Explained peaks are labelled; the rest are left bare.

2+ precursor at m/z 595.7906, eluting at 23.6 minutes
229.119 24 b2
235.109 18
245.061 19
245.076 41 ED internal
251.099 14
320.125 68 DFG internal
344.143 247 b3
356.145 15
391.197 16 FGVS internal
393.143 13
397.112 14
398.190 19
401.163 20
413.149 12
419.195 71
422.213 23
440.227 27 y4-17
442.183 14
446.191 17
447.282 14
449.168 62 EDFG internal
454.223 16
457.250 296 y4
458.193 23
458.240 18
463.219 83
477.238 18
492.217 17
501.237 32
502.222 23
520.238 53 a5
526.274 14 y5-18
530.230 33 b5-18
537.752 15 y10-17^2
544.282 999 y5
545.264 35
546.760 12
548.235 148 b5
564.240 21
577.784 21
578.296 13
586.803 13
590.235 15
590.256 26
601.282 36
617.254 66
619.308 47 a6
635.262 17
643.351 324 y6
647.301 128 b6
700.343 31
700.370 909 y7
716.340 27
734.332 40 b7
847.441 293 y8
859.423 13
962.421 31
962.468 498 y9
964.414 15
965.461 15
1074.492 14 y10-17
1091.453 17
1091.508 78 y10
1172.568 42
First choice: VEDFGVSPQGR
Probability: 99%
PTMs: none
Elemental formula: C51H79N15O18
Theoretical neutral mass: 1189.5728 Da
Error: -5.1 ppm
Intensity explained: 82%
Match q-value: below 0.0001
Protein: Peptidase, M14 family (CCNA_00313, A0A0H3C5L8)
Location: 90-100
Precursor neutral mass: 1189.567 Da
Order taken from the database: P8-R11

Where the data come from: The sample was sourced from Caulobacter vibrioides NA1000. Recorded for this sample: strain: NA1000; medium: PYE. The peptides result from digestion with trypsin. The instrument was timsTOF Pro.